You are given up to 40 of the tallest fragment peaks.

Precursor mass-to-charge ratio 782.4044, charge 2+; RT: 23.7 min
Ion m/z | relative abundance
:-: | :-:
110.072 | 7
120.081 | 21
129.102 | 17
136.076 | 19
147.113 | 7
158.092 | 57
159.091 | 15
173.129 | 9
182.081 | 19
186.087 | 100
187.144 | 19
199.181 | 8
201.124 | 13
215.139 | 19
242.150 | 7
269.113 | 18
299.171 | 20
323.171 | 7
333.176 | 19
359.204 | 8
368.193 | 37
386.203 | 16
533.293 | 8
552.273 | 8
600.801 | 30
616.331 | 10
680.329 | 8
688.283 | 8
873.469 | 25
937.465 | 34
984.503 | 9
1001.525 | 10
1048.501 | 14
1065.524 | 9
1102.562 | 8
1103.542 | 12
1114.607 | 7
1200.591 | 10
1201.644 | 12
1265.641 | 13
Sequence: [Carbamidomethyl]-GALSLQGSIM[Oxidation]TVGEK
Reliability: 0.75
Not ruled out: something unlisted (confidence 0.25)
Fragment annotation: y1-H2O = 129.102, y1 = 147.113, a2 = 158.092, internal-LS-CO = 173.129, b2 = 186.087, internal-LS = 201.124, internal-LQ = 242.150, b3 = 299.171, y3 = 333.176, b4-H2O = 368.193, b4 = 386.203, y5 = 533.293, y6-CH4SO = 616.331, y6 = 680.329, y9-CH4SO = 873.469, y9 = 937.465, y10-CH4SO = 1001.525, y10-NH3 = 1048.501, y10 = 1065.524, y11-CH4SO = 1114.607, y12-CH4SO = 1201.644, y12 = 1265.641

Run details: Species sampled: Homo sapiens. Conditions of this sample: material: sputum. Digestion enzyme: trypsin. The spectra were recorded on Q Exactive HF.